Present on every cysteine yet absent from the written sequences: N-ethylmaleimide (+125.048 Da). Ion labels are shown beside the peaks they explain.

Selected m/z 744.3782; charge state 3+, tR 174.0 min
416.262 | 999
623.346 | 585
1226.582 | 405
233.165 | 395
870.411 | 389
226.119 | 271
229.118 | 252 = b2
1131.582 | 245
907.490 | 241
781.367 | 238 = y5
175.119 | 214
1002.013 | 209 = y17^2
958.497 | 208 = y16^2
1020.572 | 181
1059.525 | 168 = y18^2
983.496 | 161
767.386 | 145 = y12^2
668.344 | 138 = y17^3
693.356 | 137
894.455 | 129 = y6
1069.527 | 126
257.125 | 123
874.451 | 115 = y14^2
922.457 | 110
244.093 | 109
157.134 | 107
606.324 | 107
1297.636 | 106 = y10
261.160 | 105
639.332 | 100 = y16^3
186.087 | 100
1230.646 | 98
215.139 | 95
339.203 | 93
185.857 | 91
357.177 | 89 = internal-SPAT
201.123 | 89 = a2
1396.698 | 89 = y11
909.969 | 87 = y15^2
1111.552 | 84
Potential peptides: {"LDSPATLHVAFNALSCYRK": "99%"}
Modified residues: only the fixed ones; Formula: C100H155N27O29S; Calculated mass: 2230.1205 Da; Precursor error: -3.4 ppm; Intensity explained: 28%; Backbone bonds with an ion: 10 of 18; Species: Drosophila melanogaster; Precursor neutral mass: 2230.113 Da; Order taken from the database: T6-L7, A10-A13, S15-K19

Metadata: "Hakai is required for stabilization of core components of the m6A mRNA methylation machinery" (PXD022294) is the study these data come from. Sample source (organism): Drosophila melanogaster. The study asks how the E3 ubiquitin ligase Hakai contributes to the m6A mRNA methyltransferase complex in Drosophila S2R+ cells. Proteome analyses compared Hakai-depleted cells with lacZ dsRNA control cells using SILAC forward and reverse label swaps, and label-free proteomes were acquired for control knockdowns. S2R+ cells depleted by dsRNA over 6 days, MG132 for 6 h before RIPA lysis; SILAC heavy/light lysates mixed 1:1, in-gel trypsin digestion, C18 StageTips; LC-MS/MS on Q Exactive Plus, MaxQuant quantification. Recorded for this sample: strain: S2R+; material: cells; genotype: control knockdown (lacZ dsRNA). Proteolysis was carried out with trypsin. Run on Q Exactive Plus, fragmented with HCD.